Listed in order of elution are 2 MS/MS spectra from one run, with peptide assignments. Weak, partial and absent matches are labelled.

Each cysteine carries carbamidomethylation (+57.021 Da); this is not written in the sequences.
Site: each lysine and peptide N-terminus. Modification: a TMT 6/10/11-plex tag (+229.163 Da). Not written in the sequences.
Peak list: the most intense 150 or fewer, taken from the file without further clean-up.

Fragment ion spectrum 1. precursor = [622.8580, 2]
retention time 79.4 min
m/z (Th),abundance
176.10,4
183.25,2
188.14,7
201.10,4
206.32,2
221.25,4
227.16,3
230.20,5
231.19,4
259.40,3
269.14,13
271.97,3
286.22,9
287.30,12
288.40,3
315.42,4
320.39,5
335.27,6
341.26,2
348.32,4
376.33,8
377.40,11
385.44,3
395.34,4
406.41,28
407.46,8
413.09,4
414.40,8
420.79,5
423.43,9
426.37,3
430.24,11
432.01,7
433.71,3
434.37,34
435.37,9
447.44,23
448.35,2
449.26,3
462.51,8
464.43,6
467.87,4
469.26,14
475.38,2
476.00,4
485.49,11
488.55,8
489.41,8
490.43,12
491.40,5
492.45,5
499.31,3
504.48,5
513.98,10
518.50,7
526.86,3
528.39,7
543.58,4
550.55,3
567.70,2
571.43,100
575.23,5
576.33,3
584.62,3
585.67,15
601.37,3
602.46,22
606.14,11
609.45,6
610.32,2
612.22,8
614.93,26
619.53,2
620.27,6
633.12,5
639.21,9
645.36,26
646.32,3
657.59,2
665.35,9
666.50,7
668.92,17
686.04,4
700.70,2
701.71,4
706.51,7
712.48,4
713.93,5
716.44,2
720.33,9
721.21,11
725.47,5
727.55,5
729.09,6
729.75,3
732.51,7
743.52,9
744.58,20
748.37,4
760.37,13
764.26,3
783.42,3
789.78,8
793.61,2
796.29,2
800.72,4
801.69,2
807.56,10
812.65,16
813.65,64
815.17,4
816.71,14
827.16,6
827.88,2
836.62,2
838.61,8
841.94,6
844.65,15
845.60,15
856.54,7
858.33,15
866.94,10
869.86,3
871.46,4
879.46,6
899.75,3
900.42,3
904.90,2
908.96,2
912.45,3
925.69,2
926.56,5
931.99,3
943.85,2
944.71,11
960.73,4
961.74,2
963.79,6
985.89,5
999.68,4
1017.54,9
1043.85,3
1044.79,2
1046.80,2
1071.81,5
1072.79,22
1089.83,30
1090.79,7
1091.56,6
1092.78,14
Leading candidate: unidentified
Neutral mass: 1243.701 Da

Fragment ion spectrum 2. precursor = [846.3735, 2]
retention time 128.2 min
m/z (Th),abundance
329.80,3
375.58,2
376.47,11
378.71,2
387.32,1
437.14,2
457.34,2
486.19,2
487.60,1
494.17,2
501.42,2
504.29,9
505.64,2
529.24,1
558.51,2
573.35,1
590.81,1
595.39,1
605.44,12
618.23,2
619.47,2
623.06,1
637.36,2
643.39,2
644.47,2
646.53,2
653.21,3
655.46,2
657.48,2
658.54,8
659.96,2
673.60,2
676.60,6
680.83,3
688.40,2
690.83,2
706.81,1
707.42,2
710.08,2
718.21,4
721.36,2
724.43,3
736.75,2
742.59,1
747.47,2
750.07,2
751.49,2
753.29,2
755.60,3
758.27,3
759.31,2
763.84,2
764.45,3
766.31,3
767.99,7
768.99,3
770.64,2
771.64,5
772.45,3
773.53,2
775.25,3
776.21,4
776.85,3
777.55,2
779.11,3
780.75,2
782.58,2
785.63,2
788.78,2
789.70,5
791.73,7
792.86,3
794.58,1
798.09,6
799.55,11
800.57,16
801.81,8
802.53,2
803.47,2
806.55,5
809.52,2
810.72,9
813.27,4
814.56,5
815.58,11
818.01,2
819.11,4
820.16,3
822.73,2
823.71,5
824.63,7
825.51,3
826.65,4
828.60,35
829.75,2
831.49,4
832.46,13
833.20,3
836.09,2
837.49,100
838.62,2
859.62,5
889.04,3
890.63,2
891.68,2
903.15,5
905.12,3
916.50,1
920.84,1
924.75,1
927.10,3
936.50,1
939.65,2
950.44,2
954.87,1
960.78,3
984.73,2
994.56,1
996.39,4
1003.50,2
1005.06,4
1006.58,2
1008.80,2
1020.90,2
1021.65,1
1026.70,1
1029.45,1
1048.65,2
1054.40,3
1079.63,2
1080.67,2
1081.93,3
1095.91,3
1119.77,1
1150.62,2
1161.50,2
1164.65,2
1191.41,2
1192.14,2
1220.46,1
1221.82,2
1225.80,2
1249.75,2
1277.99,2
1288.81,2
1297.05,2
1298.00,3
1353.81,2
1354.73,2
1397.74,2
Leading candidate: no peptide assigned
Neutral mass: 1690.732 Da

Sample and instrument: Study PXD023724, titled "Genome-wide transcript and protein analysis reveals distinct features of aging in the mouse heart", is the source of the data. The biological source of the sample is Mus musculus. Conditions of this sample: strain: Diversity Outbred; material: heart; mixed in run: 10 mice of ages 6, 12 and 18 months, both sexes. Proteins were proteolysed with trypsin. Instrument: Orbitrap Fusion (fragmentation by CID). MS2 resolution: low (0.5 m/z tolerance).